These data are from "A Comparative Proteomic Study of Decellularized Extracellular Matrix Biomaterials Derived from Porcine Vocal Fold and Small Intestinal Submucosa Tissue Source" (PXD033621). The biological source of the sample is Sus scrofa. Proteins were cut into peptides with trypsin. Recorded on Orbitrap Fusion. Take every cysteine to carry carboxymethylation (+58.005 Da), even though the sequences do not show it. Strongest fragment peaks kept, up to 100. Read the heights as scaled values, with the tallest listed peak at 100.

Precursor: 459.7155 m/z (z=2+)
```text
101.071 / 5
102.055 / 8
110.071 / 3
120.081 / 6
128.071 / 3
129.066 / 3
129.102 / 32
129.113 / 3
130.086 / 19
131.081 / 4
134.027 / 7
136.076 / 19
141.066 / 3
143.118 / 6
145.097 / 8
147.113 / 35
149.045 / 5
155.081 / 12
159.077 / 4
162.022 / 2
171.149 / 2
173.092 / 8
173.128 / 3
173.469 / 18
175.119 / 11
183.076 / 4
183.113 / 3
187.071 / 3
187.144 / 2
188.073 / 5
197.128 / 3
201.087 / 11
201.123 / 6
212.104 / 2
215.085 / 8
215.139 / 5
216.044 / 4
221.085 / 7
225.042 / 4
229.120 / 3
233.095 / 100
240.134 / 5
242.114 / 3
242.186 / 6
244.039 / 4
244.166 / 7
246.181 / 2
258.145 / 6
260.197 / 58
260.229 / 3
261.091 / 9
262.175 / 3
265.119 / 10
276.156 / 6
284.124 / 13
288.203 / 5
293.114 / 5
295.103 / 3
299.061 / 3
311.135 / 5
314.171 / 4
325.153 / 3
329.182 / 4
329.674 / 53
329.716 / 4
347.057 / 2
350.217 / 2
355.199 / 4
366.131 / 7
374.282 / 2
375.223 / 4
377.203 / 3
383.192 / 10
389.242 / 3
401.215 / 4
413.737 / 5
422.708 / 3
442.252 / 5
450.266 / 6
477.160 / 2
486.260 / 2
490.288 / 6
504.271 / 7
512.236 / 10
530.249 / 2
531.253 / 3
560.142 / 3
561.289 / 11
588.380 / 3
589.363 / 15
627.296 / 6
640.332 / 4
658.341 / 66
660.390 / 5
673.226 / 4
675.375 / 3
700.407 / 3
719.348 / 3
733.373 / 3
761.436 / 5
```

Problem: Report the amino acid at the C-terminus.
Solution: Lysine (K)

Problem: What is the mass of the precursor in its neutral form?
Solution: The neutral mass is 917.416 Da, from (m/z − 1.00728) × 2.

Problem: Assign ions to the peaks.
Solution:
147.113 y1
276.156 y2
375.223 y3
504.271 y4
561.289 y5
658.341 y6
329.674 y6++
261.091 b2
129.102 y1-H2O
130.086 y1-NH3
258.145 y2-H2O
486.260 y4-H2O
640.332 y6-H2O
134.027 a1
233.095 a2
284.124 internal-PGE
383.192 internal-VPGE
512.236 internal-PGEVE
102.055 immonium E

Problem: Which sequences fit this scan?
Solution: CVPGEVEK (prob. 0.99)

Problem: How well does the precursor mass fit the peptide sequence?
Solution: Calculated m/z: 459.7155; error: 0.0 ppm.

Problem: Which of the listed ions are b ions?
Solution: b2.

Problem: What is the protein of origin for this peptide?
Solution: Nidogen-1 (NID1, F1RGY5), residues 836 to 843; number of other genes with the same peptide: 33.

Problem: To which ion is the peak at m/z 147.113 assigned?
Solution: m/z 147.113 is labelled y1, which refers to the last residue (K), charge 1+.